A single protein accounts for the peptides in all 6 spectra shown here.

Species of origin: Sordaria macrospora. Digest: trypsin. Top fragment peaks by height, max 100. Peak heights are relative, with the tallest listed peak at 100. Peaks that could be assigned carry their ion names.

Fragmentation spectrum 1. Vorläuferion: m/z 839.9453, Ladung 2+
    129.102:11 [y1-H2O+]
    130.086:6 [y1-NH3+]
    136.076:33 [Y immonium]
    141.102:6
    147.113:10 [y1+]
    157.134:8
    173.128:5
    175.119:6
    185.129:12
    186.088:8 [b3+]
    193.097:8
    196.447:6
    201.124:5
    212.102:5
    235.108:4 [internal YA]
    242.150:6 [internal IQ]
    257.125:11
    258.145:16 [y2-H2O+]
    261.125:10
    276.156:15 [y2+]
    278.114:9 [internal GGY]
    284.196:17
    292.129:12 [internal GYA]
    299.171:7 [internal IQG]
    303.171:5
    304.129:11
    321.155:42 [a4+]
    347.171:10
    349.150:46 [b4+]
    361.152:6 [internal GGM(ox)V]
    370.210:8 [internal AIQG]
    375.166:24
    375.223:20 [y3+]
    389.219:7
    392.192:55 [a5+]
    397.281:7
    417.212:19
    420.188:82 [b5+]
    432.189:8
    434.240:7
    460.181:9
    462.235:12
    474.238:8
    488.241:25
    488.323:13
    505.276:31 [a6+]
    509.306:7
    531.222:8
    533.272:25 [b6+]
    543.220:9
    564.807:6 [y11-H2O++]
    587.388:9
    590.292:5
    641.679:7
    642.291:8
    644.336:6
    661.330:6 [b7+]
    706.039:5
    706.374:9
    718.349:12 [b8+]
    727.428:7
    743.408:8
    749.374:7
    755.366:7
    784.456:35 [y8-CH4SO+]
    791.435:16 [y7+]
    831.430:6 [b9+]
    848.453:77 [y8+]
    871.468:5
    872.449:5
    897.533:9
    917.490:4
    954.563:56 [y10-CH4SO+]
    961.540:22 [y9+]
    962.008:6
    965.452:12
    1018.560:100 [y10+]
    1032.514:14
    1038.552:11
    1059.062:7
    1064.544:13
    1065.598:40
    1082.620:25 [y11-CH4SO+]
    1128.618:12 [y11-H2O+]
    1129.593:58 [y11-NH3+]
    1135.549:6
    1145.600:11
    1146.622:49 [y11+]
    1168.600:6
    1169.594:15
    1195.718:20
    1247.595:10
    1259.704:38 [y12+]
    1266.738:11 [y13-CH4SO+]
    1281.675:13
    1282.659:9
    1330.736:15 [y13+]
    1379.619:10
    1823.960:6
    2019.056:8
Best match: AGGYAIQGIGGM(ox)VLVEK, probability 99%
Looks chimeric with: AIVIIGDSEGHVGLGIK, 2+, precursor 839.48. Ions: b2+ 185.129, b3+ 284.196, b4+ 397.281, y12+ 1168.600, y13+ 1281.675

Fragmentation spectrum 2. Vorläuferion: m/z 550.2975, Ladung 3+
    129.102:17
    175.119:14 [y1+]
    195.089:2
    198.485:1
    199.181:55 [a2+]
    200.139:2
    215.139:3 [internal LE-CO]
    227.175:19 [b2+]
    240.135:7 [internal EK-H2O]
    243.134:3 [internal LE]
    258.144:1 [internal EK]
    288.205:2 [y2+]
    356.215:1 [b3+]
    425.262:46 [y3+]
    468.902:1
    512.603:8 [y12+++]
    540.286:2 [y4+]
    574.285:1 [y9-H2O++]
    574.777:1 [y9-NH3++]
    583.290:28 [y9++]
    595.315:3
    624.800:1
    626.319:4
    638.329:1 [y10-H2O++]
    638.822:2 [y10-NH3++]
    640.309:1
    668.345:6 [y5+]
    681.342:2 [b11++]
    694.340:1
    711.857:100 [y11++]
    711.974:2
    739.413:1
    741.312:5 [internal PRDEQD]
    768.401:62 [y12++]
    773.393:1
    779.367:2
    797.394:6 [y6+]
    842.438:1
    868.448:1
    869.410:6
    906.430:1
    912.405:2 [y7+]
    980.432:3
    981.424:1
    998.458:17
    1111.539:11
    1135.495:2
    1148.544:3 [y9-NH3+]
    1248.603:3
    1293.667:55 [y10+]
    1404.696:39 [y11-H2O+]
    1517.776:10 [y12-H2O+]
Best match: ILEKPRDEQDHIR, probability 99%

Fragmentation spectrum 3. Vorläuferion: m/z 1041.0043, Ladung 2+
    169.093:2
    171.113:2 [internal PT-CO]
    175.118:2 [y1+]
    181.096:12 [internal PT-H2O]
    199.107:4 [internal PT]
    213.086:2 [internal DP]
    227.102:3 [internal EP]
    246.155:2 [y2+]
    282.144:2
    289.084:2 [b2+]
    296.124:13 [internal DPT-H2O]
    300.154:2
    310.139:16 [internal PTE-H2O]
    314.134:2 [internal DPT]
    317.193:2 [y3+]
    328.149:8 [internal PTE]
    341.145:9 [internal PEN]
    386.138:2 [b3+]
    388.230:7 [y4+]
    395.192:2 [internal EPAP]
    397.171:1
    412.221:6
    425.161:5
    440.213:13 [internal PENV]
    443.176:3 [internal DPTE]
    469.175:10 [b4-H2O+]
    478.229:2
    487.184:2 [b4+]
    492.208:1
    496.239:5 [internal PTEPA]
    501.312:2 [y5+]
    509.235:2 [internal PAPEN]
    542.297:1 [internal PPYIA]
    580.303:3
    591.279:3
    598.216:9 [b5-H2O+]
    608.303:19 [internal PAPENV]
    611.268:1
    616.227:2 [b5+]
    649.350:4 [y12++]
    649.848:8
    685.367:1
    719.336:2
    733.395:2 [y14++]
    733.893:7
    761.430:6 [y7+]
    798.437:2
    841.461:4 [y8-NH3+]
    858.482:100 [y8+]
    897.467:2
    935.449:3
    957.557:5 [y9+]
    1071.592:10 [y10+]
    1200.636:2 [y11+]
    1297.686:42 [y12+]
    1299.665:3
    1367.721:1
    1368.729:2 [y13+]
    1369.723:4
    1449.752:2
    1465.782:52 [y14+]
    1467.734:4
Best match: (ac)-MDPTEPAPENVPPYIAAAR, probability 99%

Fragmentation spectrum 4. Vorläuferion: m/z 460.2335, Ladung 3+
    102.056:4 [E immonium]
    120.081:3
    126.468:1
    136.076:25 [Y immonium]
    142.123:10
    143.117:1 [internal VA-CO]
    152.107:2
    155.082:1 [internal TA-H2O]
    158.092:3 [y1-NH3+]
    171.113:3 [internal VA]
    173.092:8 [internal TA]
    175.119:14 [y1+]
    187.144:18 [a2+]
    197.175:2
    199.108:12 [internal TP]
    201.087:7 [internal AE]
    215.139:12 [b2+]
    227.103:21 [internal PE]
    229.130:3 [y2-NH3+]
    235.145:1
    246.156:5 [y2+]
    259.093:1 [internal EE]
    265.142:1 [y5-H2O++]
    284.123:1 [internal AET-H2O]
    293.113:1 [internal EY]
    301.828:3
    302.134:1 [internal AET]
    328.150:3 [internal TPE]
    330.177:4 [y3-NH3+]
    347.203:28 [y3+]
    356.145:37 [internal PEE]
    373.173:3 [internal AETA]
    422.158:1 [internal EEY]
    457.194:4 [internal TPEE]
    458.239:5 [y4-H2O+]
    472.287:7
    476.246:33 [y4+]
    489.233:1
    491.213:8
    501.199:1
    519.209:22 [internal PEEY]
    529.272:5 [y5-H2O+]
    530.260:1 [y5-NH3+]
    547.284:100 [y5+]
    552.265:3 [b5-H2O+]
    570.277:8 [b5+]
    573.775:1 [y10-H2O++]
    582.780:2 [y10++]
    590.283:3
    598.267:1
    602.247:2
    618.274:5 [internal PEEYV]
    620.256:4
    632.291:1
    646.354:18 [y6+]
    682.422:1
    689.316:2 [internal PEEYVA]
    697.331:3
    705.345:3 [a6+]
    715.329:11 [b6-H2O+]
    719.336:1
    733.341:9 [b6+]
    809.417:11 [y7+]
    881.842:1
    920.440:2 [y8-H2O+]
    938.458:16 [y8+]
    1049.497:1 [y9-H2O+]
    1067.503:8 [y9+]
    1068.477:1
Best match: ITPEEYVAETAR, probability 99%

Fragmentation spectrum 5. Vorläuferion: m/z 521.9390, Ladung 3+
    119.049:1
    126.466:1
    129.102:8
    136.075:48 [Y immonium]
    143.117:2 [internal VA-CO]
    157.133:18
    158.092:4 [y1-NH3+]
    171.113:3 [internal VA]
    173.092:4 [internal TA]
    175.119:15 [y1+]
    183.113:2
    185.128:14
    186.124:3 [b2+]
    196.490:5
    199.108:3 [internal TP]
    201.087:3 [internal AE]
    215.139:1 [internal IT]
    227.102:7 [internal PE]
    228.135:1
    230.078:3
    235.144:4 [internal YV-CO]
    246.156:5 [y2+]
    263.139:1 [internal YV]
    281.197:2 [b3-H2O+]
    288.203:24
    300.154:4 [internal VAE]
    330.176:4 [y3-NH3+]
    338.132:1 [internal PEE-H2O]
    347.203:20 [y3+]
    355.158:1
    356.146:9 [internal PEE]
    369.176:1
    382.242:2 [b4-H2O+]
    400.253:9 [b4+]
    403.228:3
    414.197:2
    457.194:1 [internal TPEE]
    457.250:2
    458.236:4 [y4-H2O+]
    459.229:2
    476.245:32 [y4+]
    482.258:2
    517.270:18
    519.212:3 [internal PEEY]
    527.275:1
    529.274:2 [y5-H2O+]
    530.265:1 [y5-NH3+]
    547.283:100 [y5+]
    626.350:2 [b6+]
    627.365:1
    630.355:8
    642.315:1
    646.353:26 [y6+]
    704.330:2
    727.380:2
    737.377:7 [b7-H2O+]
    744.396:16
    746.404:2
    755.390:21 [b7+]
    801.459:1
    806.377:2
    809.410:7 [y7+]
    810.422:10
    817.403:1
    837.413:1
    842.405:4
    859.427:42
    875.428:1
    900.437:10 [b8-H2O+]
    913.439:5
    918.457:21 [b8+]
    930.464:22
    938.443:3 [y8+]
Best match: GKITPEEYVAETAR, probability 99%

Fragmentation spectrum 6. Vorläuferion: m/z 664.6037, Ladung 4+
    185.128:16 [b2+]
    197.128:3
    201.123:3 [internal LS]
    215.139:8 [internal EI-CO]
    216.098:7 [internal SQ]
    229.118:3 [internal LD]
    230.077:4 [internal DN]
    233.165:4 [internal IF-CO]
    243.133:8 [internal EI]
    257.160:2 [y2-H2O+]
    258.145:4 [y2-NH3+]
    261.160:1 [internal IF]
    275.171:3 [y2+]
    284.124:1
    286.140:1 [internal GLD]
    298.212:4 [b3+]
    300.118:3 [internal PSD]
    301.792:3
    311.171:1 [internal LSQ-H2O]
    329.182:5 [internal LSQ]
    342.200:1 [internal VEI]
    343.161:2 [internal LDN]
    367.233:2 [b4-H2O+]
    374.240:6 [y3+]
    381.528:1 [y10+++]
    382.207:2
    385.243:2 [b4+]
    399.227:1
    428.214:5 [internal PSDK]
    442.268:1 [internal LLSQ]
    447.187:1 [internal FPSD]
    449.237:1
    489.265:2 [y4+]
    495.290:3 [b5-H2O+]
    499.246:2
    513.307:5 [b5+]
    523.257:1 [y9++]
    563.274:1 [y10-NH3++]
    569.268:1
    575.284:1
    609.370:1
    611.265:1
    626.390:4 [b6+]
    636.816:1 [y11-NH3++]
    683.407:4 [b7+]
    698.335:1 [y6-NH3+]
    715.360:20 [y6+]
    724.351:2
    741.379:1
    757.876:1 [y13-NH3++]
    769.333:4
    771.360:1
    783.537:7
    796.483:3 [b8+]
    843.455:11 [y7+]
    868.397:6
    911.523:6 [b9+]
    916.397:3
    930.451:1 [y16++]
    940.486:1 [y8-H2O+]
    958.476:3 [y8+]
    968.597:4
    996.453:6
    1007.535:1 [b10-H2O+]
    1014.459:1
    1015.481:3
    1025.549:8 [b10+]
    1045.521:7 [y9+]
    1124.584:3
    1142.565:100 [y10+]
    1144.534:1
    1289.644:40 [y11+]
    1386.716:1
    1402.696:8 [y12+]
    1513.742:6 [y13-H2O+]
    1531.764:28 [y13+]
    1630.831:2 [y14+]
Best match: ALLSQLGLDNVEIFPSDKPEDVQK, probability 99%

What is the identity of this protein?
Maf-like protein (SMACR_02861, A0A8S8ZX43).

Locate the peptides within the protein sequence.
MDPTEPAPENVPPYIAAAR (1-19), ALLSQLGLDNVEIFPSDKPEDVQK (62-85), GKITPEEYVAETAR (86-99), ITPEEYVAETAR (88-99), ILEKPRDEQDHIR (145-157), AGGYAIQGIGGMVLVEK (226-242).

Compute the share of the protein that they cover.
87/285 residues (31%).